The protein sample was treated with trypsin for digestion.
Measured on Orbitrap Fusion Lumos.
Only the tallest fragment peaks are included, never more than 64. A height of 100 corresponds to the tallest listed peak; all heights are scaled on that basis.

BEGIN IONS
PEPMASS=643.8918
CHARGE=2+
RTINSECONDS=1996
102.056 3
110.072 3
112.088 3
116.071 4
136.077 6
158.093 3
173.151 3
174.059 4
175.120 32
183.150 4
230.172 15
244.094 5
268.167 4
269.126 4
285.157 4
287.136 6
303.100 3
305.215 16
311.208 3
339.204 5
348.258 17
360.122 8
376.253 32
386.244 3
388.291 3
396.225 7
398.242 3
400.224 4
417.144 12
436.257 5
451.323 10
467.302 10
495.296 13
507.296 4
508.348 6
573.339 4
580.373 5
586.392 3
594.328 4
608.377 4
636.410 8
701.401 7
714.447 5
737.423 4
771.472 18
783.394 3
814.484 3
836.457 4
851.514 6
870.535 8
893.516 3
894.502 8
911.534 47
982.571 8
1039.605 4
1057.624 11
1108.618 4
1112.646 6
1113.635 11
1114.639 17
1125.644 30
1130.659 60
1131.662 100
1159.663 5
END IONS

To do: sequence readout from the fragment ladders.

With a charge of 2+, the precursor at m/z 643.8918 amounts to 1285.769 Da as a neutral molecule.

y ions, from the C-terminus, starting at water plus a proton (19.018):
y1 175.120: +156.102 = R
y 573.339: +398.219 = unidentified residues
y 701.401: +128.062 = a gap (could be Q, or A + G, in either order)
y 814.484: +113.083 = L/I
y 911.534: +97.050 = P
How far from the last y ion to MH+? 375.24 = A with the terminal +304.21

b series, N-terminal end first, starting from the mass of a proton (1.007):
b1 376.253: +375.246 = A with the terminal +304.21
b3 586.392: +210.139 = a gap (could be L/I + P, in either order)
b 714.447: +128.055 = a gap (could be Q, or A + G, in either order)
b 771.472: +57.025 = G
b 870.535: +99.063 = V
Gap from the last b ion to MH+ - H2O: 398.23 = unidentified residues

Across the two ladders, b 870.535 to the complement of y 175.120: 242.13 = a gap (could be E + L/I, in either order)

Together the steps give [TMTpro]-APL[128.055 Da]GV[242.13 Da]R, with each open stretch written as its mass. I and L are not distinguished.

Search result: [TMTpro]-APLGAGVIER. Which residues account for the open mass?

The gap of 128.055 is GA, calculated 128.059.
The gap of 242.13 is IE, calculated 242.127.
The peptide's calculated mass is 1285.768 Da.

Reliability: almost certain
What each peak is: 175.12: y1 +R | 573.34: y5 | 701.40: y7 +GA | 814.48: y8 +L | 911.53: y9 +P | 376.25: b1 +[TMTpro]-A | 586.39: b3 +PL | 714.45: b5 +GA | 771.47: b6 +G | 870.54: b7 +V | 158.09: y1-NH3 | 287.14: y2-NH3 | 400.22: y3-NH3 | 893.52: y9-H2O | 894.50: y9-NH3 | 348.26: a1 | 268.17: internal PLG | 285.16: internal GAGV | 339.20: internal PLGA | 396.23: internal PLGAG | 495.30: internal PLGAGV | 102.06: imm. E | 112.09: imm. R-NH3 | 305.22: intact tag